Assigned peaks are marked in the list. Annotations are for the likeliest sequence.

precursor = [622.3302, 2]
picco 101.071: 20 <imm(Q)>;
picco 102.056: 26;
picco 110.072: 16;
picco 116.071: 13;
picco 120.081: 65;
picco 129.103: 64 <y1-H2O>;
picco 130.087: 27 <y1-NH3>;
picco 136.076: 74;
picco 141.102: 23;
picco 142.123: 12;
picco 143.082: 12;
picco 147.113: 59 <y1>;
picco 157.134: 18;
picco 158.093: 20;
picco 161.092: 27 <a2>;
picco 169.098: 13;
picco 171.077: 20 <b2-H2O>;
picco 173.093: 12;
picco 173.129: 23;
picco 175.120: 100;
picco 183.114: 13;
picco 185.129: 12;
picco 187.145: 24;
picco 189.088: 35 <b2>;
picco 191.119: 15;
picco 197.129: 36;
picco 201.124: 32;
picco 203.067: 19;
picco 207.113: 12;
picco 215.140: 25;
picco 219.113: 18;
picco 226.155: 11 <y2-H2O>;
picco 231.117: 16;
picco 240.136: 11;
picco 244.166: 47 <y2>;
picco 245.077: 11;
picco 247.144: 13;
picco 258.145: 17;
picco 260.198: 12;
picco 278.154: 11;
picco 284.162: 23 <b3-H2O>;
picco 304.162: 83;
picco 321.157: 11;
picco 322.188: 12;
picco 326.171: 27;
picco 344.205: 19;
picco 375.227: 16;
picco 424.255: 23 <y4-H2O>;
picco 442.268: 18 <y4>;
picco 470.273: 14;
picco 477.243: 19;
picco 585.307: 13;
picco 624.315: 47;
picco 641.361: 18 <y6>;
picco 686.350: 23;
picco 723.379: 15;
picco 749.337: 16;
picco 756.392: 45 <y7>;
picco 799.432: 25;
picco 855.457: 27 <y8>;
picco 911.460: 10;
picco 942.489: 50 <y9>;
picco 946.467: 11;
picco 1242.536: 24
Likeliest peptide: TSLSVDQAPTPK (very high)
Chemical formula: C53H90N14O20
Bonds covered: 8 of 11
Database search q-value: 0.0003
Source protein: Junctional cadherin 5-associated protein (JCAD, Q9P266)
Protein's organism: Homo sapiens
Precursor neutral mass: 1242.646 Da

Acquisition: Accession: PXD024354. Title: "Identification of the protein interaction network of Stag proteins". The material is from Homo sapiens. Sample conditions: strain: HCT116 RAD21-mAID-mClover OsTIR1; material: chromatin-bound protein immunoprecipitate. The sample was digested using trypsin. MS used: Q Exactive. The peak lists were processed by MaxQuant, which moves fragments of known charge to their 1+ m/z.